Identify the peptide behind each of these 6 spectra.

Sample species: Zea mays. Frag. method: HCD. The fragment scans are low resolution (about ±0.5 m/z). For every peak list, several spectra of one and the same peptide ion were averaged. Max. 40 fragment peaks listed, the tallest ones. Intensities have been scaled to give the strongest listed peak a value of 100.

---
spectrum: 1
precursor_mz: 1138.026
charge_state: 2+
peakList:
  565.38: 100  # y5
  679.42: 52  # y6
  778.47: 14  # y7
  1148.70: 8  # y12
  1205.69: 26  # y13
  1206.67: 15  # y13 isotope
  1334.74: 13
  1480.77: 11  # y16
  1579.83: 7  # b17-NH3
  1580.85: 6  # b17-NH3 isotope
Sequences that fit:
1. GFQEGLYM[+15.9949]GAGGGANAVNPGYTK (90%)
PTMs: oxidation on M8
Calculated mass: 2274.0375 Da
Residues the ladder does not order: G1-Y7, M8-A10, G12-A16, P19-K23

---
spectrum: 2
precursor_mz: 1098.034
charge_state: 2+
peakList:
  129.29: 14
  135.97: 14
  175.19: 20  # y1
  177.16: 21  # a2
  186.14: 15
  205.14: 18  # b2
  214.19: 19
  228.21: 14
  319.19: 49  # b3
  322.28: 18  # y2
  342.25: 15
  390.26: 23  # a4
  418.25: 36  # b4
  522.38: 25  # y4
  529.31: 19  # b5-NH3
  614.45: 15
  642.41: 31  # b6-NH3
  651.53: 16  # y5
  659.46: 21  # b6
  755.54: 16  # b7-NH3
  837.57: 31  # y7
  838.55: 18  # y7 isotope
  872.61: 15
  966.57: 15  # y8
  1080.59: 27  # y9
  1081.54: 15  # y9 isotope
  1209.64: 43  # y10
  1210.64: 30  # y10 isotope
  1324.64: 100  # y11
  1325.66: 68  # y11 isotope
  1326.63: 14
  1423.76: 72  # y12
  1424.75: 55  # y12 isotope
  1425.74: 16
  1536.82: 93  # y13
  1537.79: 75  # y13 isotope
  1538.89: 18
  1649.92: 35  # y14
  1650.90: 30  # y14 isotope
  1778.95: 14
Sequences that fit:
1. GFNVQILVDENEGEESIFR (99%)
PTMs: none
Calculated mass: 2194.0542 Da
Residues the ladder does not order: G1-F2, G13-E14, S16-I17

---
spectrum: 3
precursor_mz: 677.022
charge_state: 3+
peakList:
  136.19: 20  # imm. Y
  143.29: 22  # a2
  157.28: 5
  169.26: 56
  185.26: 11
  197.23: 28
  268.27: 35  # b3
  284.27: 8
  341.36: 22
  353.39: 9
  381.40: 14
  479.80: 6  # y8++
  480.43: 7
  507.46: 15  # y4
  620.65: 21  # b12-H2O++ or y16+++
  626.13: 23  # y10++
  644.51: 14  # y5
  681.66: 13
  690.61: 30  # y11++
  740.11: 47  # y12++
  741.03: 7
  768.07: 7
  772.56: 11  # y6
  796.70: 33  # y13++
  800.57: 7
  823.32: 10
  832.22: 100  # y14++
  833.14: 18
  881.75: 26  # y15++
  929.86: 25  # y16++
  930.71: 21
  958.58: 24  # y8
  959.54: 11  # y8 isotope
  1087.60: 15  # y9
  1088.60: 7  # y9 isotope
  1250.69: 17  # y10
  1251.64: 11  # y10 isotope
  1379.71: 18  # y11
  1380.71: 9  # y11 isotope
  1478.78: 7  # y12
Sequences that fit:
1. GLPVALVEYEGEQHGFRK (99%)
PTMs: none
Calculated mass: 2028.0429 Da
Residues the ladder does not order: G1-L2, G11-E12, G15-K18

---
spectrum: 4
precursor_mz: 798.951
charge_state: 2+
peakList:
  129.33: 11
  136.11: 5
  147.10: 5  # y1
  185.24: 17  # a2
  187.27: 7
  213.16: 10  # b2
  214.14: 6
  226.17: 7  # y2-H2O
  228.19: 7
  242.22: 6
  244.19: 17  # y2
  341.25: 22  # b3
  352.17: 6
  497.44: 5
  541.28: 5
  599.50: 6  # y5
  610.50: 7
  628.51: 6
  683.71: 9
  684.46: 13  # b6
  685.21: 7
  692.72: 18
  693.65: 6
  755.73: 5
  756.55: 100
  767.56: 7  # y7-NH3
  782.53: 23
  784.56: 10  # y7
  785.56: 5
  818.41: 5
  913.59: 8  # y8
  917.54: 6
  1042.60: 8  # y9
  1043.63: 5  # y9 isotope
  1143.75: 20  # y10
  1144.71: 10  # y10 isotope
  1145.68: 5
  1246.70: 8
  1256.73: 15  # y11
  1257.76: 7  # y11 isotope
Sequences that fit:
1. IVQLTEEGQLNKPK (99%)
PTMs: none
Calculated mass: 1595.8883 Da
Residues the ladder does not order: I1-V2, G8-Q9, L10-K12

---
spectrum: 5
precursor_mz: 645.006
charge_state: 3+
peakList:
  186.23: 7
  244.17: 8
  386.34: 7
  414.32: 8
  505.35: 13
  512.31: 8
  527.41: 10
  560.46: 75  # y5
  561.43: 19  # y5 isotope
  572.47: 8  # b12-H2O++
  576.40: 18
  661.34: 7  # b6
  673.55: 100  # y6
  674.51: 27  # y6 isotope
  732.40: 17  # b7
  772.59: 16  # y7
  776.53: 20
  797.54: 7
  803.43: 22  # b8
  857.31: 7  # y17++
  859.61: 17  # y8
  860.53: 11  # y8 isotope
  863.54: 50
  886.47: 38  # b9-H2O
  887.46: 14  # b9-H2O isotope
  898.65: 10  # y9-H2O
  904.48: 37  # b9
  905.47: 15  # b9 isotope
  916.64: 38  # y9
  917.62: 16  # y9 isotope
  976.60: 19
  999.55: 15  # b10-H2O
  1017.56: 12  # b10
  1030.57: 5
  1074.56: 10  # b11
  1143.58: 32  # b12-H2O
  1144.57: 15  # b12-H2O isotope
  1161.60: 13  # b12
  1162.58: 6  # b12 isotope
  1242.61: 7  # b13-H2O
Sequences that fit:
1. GYSESHAATIGSVLVTNVK (99%)
PTMs: none
Calculated mass: 1931.9953 Da
Residues the ladder does not order: G1-Y2, S3-H6, V15-K19

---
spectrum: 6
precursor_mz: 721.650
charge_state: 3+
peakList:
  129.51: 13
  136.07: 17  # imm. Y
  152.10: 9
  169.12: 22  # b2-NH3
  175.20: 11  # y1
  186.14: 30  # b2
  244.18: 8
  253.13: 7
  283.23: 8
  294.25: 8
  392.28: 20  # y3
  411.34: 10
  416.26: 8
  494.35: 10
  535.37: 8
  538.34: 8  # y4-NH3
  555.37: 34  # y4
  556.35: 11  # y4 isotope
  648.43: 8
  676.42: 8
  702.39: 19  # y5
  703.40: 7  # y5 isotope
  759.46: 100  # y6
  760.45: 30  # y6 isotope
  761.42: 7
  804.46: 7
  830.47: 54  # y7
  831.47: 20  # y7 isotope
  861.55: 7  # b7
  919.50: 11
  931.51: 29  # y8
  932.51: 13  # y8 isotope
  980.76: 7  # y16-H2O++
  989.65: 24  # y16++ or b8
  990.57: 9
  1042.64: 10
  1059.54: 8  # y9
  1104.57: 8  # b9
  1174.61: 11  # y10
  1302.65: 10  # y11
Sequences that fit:
1. GQFYDHLQDQTAGFYGC[+57.0215]R (99%)
PTMs: carbamidomethylation on C17
Calculated mass: 2161.9276 Da
Residues the ladder does not order: G1-Q2, F3-L7, G16-C17